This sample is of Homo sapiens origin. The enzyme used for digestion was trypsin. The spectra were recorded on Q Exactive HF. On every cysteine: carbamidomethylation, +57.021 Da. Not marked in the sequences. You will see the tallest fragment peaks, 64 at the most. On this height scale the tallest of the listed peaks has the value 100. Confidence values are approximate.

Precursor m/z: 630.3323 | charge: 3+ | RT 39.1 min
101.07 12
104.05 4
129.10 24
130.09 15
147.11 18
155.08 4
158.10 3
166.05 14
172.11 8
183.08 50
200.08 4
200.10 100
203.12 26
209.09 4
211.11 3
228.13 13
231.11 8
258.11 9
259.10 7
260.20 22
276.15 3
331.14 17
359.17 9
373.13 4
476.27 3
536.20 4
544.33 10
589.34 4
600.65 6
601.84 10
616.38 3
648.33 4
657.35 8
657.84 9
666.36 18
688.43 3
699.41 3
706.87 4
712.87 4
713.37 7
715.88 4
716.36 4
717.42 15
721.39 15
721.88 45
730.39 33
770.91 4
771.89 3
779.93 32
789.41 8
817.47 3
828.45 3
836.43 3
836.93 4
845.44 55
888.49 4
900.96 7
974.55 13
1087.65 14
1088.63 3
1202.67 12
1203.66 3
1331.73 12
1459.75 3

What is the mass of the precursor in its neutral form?
With 1.00728 as the proton mass, (m/z − 1.00728) × 3 = 1887.975 Da.

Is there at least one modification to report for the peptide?
None.

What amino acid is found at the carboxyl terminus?
Lysine, symbol K.

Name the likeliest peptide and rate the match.
AQMVQEDLEKTRAELK
Confidence in the match: almost certain

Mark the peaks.
200.10 b2; 845.44 y14++; 183.08 b2-NH3; 721.88 y12-NH3++; 730.39 y12++; 779.93 y13++; 203.12 int MV-CO; 129.10 y1-H2O; 260.20 y2; 147.11 y1; 666.36 y11++; 331.14 b3; 721.39 y12-H2O++; 130.09 y1-NH3; 717.42 y6; 1087.65 y9; 228.13 int VQ; 974.55 y8; 1202.67 y10; 101.07 Imm-Q; 544.33 y9++; 601.84 y10++; 359.17 int QMV; 258.11 int QE; 231.11 int MV; 172.11 a2; 900.96 y15-NH3++; 104.05 Imm-M; 373.13 int QED; 770.91 y13-H2O++; 836.93 y14-NH3++; 836.43 y14-H2O++; 616.38 y5; 699.41 y6-H2O

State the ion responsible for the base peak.
m/z 200.10: b2, the first 2 residues (AQ), charge 1+.

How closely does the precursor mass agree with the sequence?
A theoretical m/z of 630.3314 puts the error at +1.4 ppm.